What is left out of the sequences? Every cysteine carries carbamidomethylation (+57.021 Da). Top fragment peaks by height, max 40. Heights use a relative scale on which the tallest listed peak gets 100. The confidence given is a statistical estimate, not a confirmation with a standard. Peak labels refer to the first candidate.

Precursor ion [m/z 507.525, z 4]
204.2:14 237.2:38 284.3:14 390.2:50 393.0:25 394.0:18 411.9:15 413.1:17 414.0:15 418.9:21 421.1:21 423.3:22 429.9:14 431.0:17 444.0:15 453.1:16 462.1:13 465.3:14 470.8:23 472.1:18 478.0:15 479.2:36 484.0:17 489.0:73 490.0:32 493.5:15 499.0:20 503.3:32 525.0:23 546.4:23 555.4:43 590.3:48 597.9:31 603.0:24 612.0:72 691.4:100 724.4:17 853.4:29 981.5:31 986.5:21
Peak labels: 204.2: y2 +GK; 390.2: y3 +W; 503.3: y4 +L; 590.3: y5 +S; 691.4: y6 +T; 478.0: y12(3+); 237.2: b2 +VH; 423.3: b3 +W; 724.4: b6 +TAE; 853.4: b7 +E; 981.5: b8 +K; 555.4: b9(2+) +Q; 612.0: b10(2+) +L; 546.4: b9-H2O(2+) or b14(3+)
Hits:
1) VHWTAEEKQLITSLWGK via the M+1 peak, secure
Mods: none | Elemental formula: C94H144N24O26 | Calculated mass: 2025.0684 Da | Intensity explained: 49% | Backbone bonds with an ion: 13 of 16 | Protein match: Hemoglobin subunit beta-1-like (LOC110078124, A0A6J0TGC1) | Protein positions: 2-18 | Organism: Pogona vitticeps | Observed mass: 2026.071 Da (M+1 peak) | Order not shown by the fragments: V1-H2, T4-A5, G16-K17

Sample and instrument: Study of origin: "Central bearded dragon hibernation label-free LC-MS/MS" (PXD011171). The biological material was derived from Pogona vitticeps. Digested with trypsin. The measurements were made on Orbitrap Fusion Lumos. Fragment m/z values are accurate only to about 0.5.